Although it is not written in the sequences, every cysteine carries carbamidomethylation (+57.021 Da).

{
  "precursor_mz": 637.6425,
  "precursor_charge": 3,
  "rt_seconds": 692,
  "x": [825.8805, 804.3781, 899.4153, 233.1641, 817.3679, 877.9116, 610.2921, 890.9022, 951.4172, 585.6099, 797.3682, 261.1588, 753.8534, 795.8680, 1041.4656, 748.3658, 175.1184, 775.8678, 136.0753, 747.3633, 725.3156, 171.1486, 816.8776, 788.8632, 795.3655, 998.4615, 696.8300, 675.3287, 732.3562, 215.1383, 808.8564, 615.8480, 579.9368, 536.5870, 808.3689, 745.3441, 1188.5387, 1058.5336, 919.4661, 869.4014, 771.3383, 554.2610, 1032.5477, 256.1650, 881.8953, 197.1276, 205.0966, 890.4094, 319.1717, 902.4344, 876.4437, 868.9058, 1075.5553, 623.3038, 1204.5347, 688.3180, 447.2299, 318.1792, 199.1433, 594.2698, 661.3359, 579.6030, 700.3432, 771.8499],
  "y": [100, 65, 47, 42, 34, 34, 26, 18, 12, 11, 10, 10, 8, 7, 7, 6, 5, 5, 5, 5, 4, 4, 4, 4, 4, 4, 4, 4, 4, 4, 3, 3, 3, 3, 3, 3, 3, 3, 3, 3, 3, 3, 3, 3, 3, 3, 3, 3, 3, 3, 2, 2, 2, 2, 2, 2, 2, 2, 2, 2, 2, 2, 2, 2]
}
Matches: {"IFGSNK[Carbamyl]NRPEDYQGSR": "highly likely"}
Matched intensity: 62%
Bond coverage: 12 of 15
Ions assigned:
825.8805 → y14²⁺
899.4153 → y15²⁺
233.1641 → a2
817.3679 → y14-NH3²⁺
610.2921 → y5
890.9022 → y15-NH3²⁺
951.4172 → y8
797.3682 → y13²⁺
261.1588 → b2
753.8534 → y12²⁺
175.1184 → y1
136.0753 → imm. Y
725.3156 → y6
816.8776 → b14-NH3²⁺
788.8632 → y13-NH3²⁺
696.8300 → y11²⁺
745.3441 → y12-NH3²⁺
869.4014 → b15²⁺ 13C
554.2610 → y9²⁺
205.0966 → internal-FG
890.4094 → y15-H2O²⁺
319.1717 → y3
868.9058 → b15²⁺
1204.5347 → y10-NH3
688.3180 → y11-NH3²⁺
447.2299 → y4
318.1792 → b3

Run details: Taxonomy: Canis lupus lupus. Sample conditions: material: periodontal ligament stem cells. The protease here was trypsin. Data were collected on Q Exactive.